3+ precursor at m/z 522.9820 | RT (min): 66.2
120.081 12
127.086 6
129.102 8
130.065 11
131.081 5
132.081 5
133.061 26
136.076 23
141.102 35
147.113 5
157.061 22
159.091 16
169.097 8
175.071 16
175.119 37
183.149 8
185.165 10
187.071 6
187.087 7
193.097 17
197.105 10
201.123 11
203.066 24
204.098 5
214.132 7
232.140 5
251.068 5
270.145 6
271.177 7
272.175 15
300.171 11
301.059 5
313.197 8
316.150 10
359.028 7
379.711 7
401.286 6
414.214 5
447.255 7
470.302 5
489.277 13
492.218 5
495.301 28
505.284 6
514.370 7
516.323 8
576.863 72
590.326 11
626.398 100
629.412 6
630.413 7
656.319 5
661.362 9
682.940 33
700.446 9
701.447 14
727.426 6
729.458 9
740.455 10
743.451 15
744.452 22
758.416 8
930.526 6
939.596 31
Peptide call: SDIVGRPISQLLLR, 0.99
Modified residues: none | Calculated mass: 1565.9253 Da | Cleavages seen: 9 of 13 | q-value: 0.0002 | Source protein: C-1-tetrahydrofolate synthase, cytoplasmic (PTSG_09498, F2UL65) | Protein positions: 173-186 | Organism: Salpingoeca rosetta | Measured neutral mass: 1565.924 Da | Order taken from the database: G5-R6, P7-I8, S9-Q10
Identified fragments: y(11)++ = 626.40 | y(10)++ = 576.86 | y(1)+ = 175.12 | y(12)++ = 682.94 | y(8)+ = 939.60 | b(2)+ = 203.07 | a(2)+ = 175.07 | IS internal = 201.12 | y(13)++ = 740.46 | b(3)+ = 316.15 | y(6)+ = 729.46 | VGR internal = 313.20 | y(4)+ = 514.37 | y(2)-NH3+ = 271.18 | GR internal = 214.13 | y(3)+ = 401.29 | y(8)++ = 470.30

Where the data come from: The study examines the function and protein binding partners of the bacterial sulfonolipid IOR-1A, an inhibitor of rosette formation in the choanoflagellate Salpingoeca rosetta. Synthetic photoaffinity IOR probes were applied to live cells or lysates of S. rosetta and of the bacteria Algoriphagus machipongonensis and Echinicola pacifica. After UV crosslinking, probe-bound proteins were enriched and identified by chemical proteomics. Enzymatic digestion was performed using trypsin.